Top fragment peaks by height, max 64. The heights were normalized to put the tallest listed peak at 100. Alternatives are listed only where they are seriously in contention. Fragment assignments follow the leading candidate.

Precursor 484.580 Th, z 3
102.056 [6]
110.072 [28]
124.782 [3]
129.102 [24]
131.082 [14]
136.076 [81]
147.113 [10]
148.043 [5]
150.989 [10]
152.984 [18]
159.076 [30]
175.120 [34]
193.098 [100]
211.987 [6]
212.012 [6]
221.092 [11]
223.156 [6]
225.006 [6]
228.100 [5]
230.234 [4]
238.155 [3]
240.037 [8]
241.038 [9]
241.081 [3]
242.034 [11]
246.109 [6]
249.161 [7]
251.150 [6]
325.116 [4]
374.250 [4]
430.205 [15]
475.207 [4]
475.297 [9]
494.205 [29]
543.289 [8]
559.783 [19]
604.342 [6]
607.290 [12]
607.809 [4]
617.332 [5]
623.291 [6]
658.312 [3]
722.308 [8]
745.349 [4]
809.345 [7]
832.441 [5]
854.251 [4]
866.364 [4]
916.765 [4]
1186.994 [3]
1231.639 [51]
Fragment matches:
193.098	a(2)
136.076	imm(Y)
1231.639	y(10)
175.120	y(1)
559.783	y(9)^2+
430.205	b(4)-H2O
221.092	b(2)
475.297	y(4)
604.342	y(5)
102.056	imm(E)
607.809	y(10)-NH3^2+
374.250	y(3)
238.155	y(4)^2+
Proposed peptides:
#1 GYLNREDETAKR - 0.99
Modified residues: none | Elemental formula: C60H98N20O22 | Calculated monoisotopic mass: 1450.7165 Da | Matched intensity: 51% | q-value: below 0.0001 | Precursor neutral mass: 1450.718 Da | Order not shown by the fragments: G1-Y2, N4-D7, A10-K11

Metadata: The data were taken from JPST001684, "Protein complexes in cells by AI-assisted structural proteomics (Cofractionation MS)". Organism: Bacillus subtilis subsp. subtilis str. 168. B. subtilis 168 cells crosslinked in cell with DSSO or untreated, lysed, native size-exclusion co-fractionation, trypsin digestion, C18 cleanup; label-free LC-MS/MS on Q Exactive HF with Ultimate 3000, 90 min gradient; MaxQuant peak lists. Digestion of the proteins employed trypsin.